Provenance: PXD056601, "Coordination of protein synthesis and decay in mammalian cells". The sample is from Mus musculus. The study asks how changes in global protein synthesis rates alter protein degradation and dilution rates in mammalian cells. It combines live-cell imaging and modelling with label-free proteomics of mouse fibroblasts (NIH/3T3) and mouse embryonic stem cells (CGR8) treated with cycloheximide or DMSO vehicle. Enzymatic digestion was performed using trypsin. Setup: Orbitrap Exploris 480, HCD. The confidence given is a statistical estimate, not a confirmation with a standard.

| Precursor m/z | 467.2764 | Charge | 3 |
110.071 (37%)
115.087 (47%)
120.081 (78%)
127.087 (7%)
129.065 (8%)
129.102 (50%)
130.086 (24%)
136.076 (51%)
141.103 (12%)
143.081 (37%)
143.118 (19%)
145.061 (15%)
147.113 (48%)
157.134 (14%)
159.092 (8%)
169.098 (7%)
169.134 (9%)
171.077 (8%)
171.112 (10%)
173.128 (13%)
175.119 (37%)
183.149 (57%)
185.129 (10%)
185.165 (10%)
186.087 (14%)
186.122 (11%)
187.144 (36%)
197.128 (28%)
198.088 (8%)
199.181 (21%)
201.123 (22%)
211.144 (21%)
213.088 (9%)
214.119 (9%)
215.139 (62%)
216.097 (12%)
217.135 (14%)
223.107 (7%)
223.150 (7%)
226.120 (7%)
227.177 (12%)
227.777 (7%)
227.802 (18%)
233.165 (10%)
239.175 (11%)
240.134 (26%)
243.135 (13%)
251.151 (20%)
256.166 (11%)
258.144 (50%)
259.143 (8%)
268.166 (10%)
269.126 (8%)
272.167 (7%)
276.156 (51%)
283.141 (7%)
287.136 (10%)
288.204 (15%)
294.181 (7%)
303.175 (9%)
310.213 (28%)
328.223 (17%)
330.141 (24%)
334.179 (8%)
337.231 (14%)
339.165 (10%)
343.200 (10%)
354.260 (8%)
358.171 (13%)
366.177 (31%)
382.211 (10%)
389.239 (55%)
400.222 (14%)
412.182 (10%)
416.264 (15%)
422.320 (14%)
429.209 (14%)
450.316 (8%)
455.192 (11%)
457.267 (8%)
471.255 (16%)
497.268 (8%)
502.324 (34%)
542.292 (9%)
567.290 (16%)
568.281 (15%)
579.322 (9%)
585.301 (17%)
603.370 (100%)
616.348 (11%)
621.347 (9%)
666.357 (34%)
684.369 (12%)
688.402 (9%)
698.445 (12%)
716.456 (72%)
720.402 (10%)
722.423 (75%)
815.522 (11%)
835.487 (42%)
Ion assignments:
- y1 +K, 147.113
- y2 +E, 276.156
- y3 +I, 389.239
- y4 +L, 502.324
- y5 +T, 603.370
- y6 +L, 716.456
- y7 +V, 815.522
- b2 +AA, 143.081
- b3 +L, 256.166
- b4 +S, 343.200
- b5 +G, 400.222
- b6 +A, 471.255
- b7 +N, 585.301
- b8 +V, 684.369
- y1-H2O, 129.102
- y1-NH3, 130.086
- y2-H2O, 258.144
- y6-H2O, 698.445
- b5-H2O, 382.211
- b7-H2O, 567.290
- b8-H2O, 666.357
- a2, 115.087
- int SGA-H2O, 198.088
- int SGA, 216.097
- int LTL-H2O, 310.213
- int LTL, 328.223
- int SGAN, 330.141
- int TLIE, 457.267
Putative peptide: AALSGANVLTLIEK
Certainty: firm, 99%
Elemental formula: C62H110N16O20
Calculated monoisotopic mass: 1398.8082 Da
Error: -0.6 ppm
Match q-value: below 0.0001
Source protein: Prolow-density lipoprotein receptor-related protein 1 (Lrp1, Q91ZX7)
Location: 2362-2375
Species: Mus musculus
Measured neutral mass: 1398.807 Da